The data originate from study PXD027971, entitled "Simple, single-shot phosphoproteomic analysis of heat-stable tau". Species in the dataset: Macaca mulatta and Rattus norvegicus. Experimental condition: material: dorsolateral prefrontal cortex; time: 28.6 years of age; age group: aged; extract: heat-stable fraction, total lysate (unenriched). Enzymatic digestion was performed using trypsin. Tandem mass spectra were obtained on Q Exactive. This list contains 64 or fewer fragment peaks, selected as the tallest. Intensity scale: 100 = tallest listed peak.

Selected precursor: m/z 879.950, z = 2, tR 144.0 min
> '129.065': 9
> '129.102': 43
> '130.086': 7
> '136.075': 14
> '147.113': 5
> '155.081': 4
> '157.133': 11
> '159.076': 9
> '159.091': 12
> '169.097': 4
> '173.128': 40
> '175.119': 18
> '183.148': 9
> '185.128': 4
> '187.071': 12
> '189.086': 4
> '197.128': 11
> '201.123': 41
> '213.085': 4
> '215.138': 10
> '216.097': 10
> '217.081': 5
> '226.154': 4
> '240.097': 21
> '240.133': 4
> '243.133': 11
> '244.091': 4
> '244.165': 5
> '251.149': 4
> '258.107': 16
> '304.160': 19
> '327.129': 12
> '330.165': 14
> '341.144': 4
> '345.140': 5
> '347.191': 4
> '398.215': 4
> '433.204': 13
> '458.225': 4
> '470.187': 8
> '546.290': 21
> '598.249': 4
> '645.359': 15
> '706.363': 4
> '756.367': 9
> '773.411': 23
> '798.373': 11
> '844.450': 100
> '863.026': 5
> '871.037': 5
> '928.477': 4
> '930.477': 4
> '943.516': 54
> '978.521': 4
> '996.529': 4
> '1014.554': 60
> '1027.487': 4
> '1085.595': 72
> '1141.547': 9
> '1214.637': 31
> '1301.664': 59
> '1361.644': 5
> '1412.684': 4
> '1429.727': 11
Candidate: SLEQSEAAVAQVLEER
Confidence: secure
Mods: none | Molecular formula: C73H123N21O29 | Backbone bonds with an ion: 14 of 15 | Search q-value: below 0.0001 | Residues the ladder does not order: S1-L2
Annotated peaks:
> '129.065': 9 = n/a
> '129.102': 43 = n/a
> '130.086': 7 = n/a
> '136.075': 14 = n/a
> '147.113': 5 = n/a
> '155.081': 4 = n/a
> '157.133': 11 = n/a
> '159.076': 9 = n/a
> '159.091': 12 = n/a
> '169.097': 4 = n/a
> '173.128': 40 = a2
> '175.119': 18 = y1
> '183.148': 9 = n/a
> '185.128': 4 = n/a
> '187.071': 12 = n/a
> '189.086': 4 = internal SE-CO
> '197.128': 11 = n/a
> '201.123': 41 = b2
> '213.085': 4 = n/a
> '215.138': 10 = internal LE-CO
> '216.097': 10 = internal QS
> '217.081': 5 = internal SE
> '226.154': 4 = n/a
> '240.097': 21 = internal EQ-H2O
> '240.133': 4 = n/a
> '243.133': 11 = internal LE
> '244.091': 4 = n/a
> '244.165': 5 = n/a
> '251.149': 4 = n/a
> '258.107': 16 = internal EQ
> '304.160': 19 = y2
> '327.129': 12 = internal EQS-H2O
> '330.165': 14 = b3
> '341.144': 4 = n/a
> '345.140': 5 = internal EQS
> '347.191': 4 = n/a
> '398.215': 4 = n/a
> '433.204': 13 = y3
> '458.225': 4 = b4
> '470.187': 8 = n/a
> '546.290': 21 = y4
> '598.249': 4 = n/a
> '645.359': 15 = y5
> '706.363': 4 = y13-H2O 2+
> '756.367': 9 = n/a
> '773.411': 23 = y6
> '798.373': 11 = n/a
> '844.450': 100 = y7
> '863.026': 5 = n/a
> '871.037': 5 = n/a
> '928.477': 4 = n/a
> '930.477': 4 = n/a
> '943.516': 54 = y8
> '978.521': 4 = n/a
> '996.529': 4 = n/a
> '1014.554': 60 = y9
> '1027.487': 4 = n/a
> '1085.595': 72 = y10
> '1141.547': 9 = n/a
> '1214.637': 31 = y11
> '1301.664': 59 = y12
> '1361.644': 5 = n/a
> '1412.684': 4 = y13-NH3
> '1429.727': 11 = y13